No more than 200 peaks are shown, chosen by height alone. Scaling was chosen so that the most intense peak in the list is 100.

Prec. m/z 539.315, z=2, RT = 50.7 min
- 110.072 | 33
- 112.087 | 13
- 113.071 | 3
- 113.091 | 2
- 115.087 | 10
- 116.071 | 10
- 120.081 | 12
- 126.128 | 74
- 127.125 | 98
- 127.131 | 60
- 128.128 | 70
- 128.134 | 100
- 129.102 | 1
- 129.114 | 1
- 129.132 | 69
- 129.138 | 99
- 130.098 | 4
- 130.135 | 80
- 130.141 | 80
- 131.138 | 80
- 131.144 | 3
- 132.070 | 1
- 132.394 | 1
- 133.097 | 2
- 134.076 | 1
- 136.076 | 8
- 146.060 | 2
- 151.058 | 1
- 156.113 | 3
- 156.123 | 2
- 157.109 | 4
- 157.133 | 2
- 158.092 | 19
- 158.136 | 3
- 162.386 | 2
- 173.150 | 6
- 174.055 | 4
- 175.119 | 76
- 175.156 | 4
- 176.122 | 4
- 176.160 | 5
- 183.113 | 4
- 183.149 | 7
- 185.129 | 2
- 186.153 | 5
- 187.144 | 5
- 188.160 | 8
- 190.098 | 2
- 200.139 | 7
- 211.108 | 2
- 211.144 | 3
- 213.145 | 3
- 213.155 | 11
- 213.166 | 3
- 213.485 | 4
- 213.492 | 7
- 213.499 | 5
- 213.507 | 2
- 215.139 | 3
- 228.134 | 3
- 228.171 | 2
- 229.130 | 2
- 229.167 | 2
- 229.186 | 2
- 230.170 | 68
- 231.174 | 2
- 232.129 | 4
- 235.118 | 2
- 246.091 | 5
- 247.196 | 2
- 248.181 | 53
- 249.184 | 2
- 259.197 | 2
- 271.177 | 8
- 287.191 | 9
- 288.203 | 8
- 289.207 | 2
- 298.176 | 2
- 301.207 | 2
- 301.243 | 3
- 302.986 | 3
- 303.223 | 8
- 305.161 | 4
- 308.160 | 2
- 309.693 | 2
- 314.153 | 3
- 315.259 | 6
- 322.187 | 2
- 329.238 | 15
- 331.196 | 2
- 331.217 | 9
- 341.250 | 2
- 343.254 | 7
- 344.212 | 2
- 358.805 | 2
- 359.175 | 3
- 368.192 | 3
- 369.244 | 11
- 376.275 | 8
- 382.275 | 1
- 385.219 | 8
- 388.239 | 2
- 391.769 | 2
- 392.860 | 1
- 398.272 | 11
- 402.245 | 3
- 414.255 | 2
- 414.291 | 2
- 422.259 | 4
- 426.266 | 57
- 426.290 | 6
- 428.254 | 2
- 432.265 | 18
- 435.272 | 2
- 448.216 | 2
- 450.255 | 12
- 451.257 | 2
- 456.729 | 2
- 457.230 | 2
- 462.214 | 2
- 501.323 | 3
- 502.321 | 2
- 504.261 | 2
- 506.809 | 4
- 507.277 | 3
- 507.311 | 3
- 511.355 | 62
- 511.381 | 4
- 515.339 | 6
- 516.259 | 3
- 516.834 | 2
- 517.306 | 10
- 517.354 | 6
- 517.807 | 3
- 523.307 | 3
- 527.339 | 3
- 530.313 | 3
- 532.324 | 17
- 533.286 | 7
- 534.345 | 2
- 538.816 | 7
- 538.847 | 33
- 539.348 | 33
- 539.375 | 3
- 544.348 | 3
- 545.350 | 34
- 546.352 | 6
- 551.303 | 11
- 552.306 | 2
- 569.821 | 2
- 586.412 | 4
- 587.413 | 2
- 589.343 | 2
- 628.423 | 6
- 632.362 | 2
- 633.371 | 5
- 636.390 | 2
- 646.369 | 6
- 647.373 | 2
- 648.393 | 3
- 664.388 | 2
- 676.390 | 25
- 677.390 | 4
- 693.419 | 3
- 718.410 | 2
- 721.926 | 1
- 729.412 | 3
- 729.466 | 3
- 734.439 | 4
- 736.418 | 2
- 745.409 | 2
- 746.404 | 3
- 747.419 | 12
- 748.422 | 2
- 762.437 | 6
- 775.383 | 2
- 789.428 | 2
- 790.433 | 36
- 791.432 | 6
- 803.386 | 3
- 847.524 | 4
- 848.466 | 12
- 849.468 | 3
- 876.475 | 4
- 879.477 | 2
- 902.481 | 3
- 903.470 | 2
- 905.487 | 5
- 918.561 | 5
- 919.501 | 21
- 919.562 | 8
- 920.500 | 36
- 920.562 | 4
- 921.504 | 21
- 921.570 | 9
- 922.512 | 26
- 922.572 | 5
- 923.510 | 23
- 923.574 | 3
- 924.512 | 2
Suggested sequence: [TMT6plex]-TTLMNIR, probability 0.99
Modifications: a TMT 6/10/11-plex tag on the N-terminus | Formula: C43[13C]4H85N12[15N]O13S | Intensity explained: 56% | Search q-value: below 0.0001 | Species: Equus caballus | Order not shown by the fragments: none
What each peak is: 175.119 -> y1 | 288.203 -> y2 | 402.245 -> y3 | 533.286 -> y4 | 646.369 -> y5 | 747.419 -> y6 | 331.217 -> b1 | 432.265 -> b2 | 545.350 -> b3 | 676.390 -> b4 | 790.433 -> b5 | 157.109 -> y1-H2O | 158.092 -> y1-NH3 | 271.177 -> y2-NH3 | 385.219 -> y3-NH3 | 516.259 -> y4-NH3 | 729.412 -> y6-H2O | 414.255 -> b2-H2O | 527.339 -> b3-H2O | 303.223 -> a1 | 517.354 -> a3 | 648.393 -> a4 | 762.437 -> a5 | 530.313 -> parent-H2O++ | 359.175 -> int. LMN | 112.087 -> R-NH3 immonium | 129.114 -> R immonium | 230.170 -> cleaved tag | 126.128 -> reporter ion | 127.125 -> reporter ion | 127.131 -> reporter ion | 128.128 -> reporter ion | 128.134 -> reporter ion | 129.132 -> reporter ion | 129.138 -> reporter ion | 130.135 -> reporter ion | 130.141 -> reporter ion | 131.138 -> reporter ion | 131.144 -> reporter ion | 113.091 -> R-NH3 immonium isotope | 176.122 -> y1 isotope | 231.174 -> cleaved tag isotope | 289.207 -> y2 isotope | 546.352 -> b3 isotope | 647.373 -> y5 isotope | 677.390 -> b4 isotope | 748.422 -> y6 isotope | 791.432 -> b5 isotope

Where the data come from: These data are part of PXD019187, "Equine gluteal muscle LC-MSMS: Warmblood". Species: Equus caballus. Recorded for this sample: strain: Warmblood; material: gluteus medius muscle; mixed groups: myofibrillar myopathy and control horses in one TMT10 set; extract: RIPA buffer protein extract, tryptic peptides. The proteins underwent trypsin digestion. Instrument = Q Exactive HF.